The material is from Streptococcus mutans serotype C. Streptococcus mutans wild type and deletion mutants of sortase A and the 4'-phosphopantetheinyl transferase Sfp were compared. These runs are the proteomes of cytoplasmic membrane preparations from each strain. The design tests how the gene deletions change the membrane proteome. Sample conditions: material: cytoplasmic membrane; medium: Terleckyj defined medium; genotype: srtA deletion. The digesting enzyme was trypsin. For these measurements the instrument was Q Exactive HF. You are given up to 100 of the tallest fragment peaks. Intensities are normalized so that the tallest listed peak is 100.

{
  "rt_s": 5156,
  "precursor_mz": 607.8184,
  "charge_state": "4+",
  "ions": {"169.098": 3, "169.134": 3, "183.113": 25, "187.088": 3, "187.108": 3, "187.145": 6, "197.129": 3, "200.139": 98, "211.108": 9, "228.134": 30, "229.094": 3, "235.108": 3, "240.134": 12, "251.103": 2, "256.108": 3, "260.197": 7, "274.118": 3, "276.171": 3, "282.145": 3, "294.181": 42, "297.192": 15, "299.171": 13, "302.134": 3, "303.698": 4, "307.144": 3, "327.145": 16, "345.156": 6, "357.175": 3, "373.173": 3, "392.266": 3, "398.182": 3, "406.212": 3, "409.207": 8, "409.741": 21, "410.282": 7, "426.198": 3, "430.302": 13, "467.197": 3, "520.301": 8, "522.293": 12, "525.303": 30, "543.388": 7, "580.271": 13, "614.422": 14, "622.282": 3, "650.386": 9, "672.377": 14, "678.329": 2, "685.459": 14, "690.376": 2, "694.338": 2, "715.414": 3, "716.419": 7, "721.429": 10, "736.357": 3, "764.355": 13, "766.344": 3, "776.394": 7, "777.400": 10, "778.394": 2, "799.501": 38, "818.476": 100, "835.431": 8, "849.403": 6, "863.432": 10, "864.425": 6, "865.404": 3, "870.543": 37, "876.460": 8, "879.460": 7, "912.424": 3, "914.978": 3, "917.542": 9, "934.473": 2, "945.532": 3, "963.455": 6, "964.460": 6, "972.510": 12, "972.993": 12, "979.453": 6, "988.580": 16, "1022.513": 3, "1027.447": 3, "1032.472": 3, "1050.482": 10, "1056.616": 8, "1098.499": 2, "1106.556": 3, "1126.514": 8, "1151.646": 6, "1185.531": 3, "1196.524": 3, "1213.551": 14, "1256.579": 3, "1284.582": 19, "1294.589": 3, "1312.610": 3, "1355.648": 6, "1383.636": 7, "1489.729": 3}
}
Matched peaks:
m/z 294.181: y2
m/z 409.207: y3
m/z 522.293: y4
m/z 650.386: y5
m/z 721.429: y6
m/z 818.476: y7
m/z 409.741: y7²⁺
m/z 917.542: y8
m/z 988.580: y9
m/z 1151.646: y10
m/z 228.134: b2
m/z 299.171: b3
m/z 622.282: b6
m/z 764.355: b8
m/z 863.432: b9
m/z 276.171: y2-H2O
m/z 211.108: b2-NH3
m/z 282.145: b3-NH3
m/z 200.139: a2
m/z 736.357: a8
m/z 835.431: a9
m/z 169.098: internal PA
m/z 169.134: internal VP-CO
m/z 187.108: internal SV
m/z 197.129: internal VP
m/z 229.094: internal NN
m/z 235.108: internal YA
m/z 251.103: internal SY
m/z 297.192: internal PAK
m/z 525.303: internal PAKID
Peptide matches:
1) NLASVDAAVVNNSYAVPAKIDFK plus a sodium ion in place of a proton (+21.982 Da), site not determined: 0.90